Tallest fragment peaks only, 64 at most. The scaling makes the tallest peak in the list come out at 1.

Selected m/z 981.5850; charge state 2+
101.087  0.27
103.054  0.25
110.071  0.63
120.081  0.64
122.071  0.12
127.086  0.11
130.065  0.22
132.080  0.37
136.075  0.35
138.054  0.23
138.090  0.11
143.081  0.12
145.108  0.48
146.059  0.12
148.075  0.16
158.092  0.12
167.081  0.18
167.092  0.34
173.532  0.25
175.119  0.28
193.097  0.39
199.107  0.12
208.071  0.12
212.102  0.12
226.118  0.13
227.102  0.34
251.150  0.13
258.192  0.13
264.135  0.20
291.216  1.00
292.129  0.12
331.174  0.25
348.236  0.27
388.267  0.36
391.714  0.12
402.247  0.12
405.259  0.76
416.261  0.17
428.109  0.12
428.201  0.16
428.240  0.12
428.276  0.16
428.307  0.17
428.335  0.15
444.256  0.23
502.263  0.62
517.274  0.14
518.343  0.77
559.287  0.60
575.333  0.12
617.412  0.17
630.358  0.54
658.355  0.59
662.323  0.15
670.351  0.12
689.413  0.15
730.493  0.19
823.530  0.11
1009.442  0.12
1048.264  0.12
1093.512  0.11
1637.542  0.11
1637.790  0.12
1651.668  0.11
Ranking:
  [iTRAQ4plex]-IEDGVPQHLVLVLGGK[iTRAQ4plex]	0.99
Mods: an iTRAQ 4-plex tag on the N-terminus and an iTRAQ 4-plex tag on K16
Calculated mass: 1961.1553 Da
Intensity explained: 42%
From protein: Collagen alpha-3(VI) chain (COL6A3, P12111)
Protein positions: 1536-1551
Species: Homo sapiens
Observed mass: 1961.155 Da
Explained peaks: 291.216 [y1], 518.343 [y4], 405.259 [y3], 110.071 [imm(H)], 502.263 [b3], 559.287 [b4], 658.355 [b5], 630.358 [a5], 145.108 [tag ion], 348.236 [y2], 730.493 [y6], 617.412 [y5], 258.192 [b1], 575.333 [internal PQHLV]

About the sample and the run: In terms of species, the sample is from Homo sapiens. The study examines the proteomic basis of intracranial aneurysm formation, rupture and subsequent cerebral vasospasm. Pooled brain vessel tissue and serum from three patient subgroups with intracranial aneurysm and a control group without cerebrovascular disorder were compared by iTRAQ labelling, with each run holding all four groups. Pooled tissue disrupted in liquid nitrogen, lysed in 0.5% SDS/100 mM TEAB, BCA assay; serum pooled and depleted with MARS-14 column; iTRAQ labelling; LC-MS/MS on LTQ Orbitrap. Recorded for this sample: material: brain vessel tissue; groups in itraq mix: control and three intracranial aneurysm subgroups (pooled). Cleaved with trypsin. Acquired on LTQ Orbitrap with HCD.